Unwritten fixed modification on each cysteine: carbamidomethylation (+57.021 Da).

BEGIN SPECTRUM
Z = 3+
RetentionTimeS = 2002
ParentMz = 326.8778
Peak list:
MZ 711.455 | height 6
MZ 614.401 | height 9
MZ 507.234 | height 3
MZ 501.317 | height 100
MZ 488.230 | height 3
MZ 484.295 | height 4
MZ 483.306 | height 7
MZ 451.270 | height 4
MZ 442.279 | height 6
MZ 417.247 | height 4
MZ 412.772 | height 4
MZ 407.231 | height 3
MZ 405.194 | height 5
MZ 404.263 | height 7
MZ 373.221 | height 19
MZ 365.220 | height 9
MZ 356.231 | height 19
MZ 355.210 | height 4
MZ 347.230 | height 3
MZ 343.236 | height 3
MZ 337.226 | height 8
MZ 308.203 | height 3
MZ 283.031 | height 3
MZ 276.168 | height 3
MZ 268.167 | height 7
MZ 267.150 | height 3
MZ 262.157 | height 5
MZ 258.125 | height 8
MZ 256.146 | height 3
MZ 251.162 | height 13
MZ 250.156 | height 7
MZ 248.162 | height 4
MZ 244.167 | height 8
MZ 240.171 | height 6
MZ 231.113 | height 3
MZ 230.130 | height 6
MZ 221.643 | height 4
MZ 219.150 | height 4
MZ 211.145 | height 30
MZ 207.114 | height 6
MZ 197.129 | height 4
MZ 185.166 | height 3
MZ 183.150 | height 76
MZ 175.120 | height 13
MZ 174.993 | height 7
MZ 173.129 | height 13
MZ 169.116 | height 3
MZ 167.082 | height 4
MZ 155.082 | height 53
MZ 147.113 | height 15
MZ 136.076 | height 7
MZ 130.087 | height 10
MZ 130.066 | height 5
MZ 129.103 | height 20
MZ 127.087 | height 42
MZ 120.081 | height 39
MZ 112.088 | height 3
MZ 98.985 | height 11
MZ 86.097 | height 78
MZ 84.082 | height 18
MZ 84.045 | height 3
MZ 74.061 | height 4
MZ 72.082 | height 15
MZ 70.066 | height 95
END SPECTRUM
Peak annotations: 175.120 is y1; 501.317 is y4; 251.162 is y4^2+; 614.401 is y5; 711.455 is y6; 356.231 is y6^2+; 412.772 is y7^2+; 155.082 is b2; 268.167 is b3; 365.220 is b4; 484.295 is y4-NH3; 404.263 is y7-NH3^2+; 250.156 is b3-H2O; 127.087 is a2; 240.171 is a3; 70.066 is imm. P; 86.097 is imm. L/I
Rank 1: PGLPIRGIR
Conf.: medium, 80%
Competing matches: other - very low, 20%

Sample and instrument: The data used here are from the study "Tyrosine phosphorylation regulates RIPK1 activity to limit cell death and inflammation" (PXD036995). The material is from Homo sapiens. Anti-Flag immunoprecipitation of overexpressed Flag-RIPK1 from HEK293T cells, SDS-PAGE, gel band excision, reduction/alkylation, in-gel trypsin digestion; nanoLC (EASY-nLC 1000, C18, 60 min) on Orbitrap Fusion, data-dependent acquisition. Sample conditions: strain: HEK293T; material: cells; genotype: overexpression of Flag-tagged human RIPK1; treatment: anti-Flag pull-down of Flag-RIPK1; extract: anti-Flag immunoprecipitate, in-gel tryptic digest. Digestion was done with trypsin. MS instrument: Orbitrap Fusion | fragmentation: HCD.